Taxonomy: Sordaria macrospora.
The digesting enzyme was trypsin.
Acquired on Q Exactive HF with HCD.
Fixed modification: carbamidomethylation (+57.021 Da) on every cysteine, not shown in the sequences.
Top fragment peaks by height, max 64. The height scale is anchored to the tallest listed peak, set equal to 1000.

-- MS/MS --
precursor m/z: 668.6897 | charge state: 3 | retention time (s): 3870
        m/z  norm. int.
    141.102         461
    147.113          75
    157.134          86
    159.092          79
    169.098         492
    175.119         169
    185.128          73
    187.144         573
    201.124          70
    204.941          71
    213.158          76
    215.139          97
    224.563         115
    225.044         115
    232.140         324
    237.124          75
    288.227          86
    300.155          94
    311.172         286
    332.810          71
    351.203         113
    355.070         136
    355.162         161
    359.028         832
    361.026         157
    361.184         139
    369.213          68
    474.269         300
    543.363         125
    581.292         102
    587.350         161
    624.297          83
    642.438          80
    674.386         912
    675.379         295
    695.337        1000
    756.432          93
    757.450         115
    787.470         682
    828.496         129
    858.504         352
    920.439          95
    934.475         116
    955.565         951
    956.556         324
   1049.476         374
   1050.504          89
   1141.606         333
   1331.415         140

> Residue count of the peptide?
Number of residues: 20.

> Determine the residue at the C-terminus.
Arginine, written R.

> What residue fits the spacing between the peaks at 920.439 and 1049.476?
Spacing 129.037 -> glutamate (E), residue mass 129.043.

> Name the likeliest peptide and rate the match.
APTDPVNPAGEPALSLLEGR
Posterior probability: 99%

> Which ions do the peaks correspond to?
{"y1 +R": 175.119, "y2 +G": 232.140, "y3 +E": 361.184, "y4 +L": 474.269, "y5 +L": 587.350, "y6 +S": 674.386, "y7 +L": 787.470, "y8 +A": 858.504, "y9 +P": 955.565, "y11 +GE": 1141.606, "b2 +AP": 169.098, "b6": 581.292, "b7 +N": 695.337, "b10 +PAG": 920.439, "b11 +E": 1049.476, "a2": 141.102, "internal-AL-CO": 157.134, "internal-AL": 185.128, "internal-LS": 201.124, "internal-LEG": 300.155, "internal-PVN": 311.172, "internal-PAGE": 355.162, "internal-PALS": 369.213, "internal-PTDPVN": 624.297}

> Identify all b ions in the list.
b2, b6, b7, b10 and b11.